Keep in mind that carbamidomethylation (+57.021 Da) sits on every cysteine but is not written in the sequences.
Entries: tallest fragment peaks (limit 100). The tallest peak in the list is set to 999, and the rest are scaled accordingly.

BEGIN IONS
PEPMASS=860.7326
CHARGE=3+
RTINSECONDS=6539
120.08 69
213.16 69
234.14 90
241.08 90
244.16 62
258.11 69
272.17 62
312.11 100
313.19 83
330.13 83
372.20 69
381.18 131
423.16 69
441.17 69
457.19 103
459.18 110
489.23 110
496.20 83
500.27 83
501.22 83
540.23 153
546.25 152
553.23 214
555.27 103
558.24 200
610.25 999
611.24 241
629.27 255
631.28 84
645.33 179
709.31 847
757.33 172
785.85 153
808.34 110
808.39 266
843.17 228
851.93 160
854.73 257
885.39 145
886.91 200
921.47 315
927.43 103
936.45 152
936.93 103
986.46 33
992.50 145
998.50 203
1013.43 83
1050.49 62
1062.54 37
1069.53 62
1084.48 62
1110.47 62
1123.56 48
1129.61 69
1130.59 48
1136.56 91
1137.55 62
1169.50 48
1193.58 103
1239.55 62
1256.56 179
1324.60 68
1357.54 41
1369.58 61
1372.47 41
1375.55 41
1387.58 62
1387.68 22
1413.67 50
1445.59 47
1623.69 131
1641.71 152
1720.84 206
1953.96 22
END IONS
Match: EAEEVAQQIEEMGGSALVVGGDM(+15.99)SK
Confidence in the match: 99%
Elemental formula: C105H174N28O43S2 | Error: +1.1 ppm | Share of listed intensity explained: 56% | Cleavages seen: 18 of 24 | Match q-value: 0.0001 | Order not shown by the fragments: E1-E3, I9-E11, G14-S15, S24-K25
Explained peaks:
234.14 y_2 +SK
381.18 y_3 +M(+15.99)
496.20 y_4 +D
553.23 y_5 +G
610.25 y_6 +G
709.31 y_7 +V
808.39 y_8 +V
921.47 y_9 +L
992.50 y_10 +A
1136.56 y_12 +GS
1193.58 y_13 +G
1324.60 y_14 +M
330.13 b_3 +EAE
459.18 b_4 +E
558.24 b_5 +V
629.27 b_6 +A
757.33 b_7 +Q
885.39 b_8 +Q
1256.56 b_11 +IEE
1387.58 b_12 +M
546.25 y_6-CH4SO
540.23 b_5-H2O
1239.55 b_11-NH3
1369.58 b_12-H2O
1641.71 b_16-H2O
854.73 precursor-H2O^3+
213.16 internal LV
313.19 internal VVGG

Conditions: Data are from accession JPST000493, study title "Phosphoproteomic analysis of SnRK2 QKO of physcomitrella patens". Recorded for this sample: organism: Physcomitrella patens. The peptides come from proteins digested with trypsin. Mass spectrometer used: TripleTOF 5600.